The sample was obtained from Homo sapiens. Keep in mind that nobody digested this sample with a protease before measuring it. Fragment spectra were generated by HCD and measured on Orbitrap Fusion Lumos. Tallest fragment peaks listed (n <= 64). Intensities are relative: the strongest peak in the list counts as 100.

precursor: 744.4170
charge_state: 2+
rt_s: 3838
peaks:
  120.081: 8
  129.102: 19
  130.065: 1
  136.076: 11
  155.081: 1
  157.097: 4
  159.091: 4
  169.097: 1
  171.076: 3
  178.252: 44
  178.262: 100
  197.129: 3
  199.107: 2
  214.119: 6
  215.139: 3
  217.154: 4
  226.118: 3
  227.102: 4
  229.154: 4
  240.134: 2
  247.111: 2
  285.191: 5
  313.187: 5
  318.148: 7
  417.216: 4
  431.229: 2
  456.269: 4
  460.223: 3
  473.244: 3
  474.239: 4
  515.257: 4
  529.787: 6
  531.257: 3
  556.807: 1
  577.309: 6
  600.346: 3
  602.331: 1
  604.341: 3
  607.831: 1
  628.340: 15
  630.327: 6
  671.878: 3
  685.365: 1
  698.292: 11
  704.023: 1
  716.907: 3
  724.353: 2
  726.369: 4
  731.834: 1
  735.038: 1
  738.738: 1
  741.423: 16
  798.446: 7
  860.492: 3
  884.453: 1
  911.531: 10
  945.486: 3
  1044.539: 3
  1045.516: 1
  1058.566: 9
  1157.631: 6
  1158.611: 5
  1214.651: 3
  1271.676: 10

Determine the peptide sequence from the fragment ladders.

Precursor: m/z 744.4170; charge: 2+; neutral mass: 1486.819 Da.

b series read N-terminus first; origin at a proton (1.007):
b? 515.257: +514.250 = a stretch of undetermined residues
b? 628.340: +113.083 = L/I
b? 741.423: +113.083 = L/I
b? 798.446: +57.023 = G
b? 911.531: +113.085 = L/I
b? 1058.566: +147.035 = M(+15.99)
b? 1157.631: +99.065 = V
b? 1214.651: +57.020 = G
b? 1271.676: +57.025 = G
Gap from the last b ion to MH+ - H2O: 198.14 = maybe V + V

These steps get as far as [514.250]LLGLM[+15.9949]VGG[198.14], leaving the gaps open. Read L as L or I.

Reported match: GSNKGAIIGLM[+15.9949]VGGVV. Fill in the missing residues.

Gap 514.250 -> GSNKGA (514.250)
Gap 198.14 -> VV (198.137)
Peptide mass: 1486.818 Da (calculated).

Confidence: high
Fragment ions:
741.423: b8
628.340: b7
1271.676: b14
911.531: b10
1058.566: b11
798.446: b9
318.148: int(GLM[+15.9949])
214.119: int(VGG)
529.787: b11^2+
1157.631: b12
313.187: y4-H2O
515.257: b6
217.154: y2
417.216: int(GLM[+15.9949]V)
456.269: b10^2+
1214.651: b13
600.346: a7
860.492: y9
431.229: int(IGLM[+15.9949])
607.831: b13^2+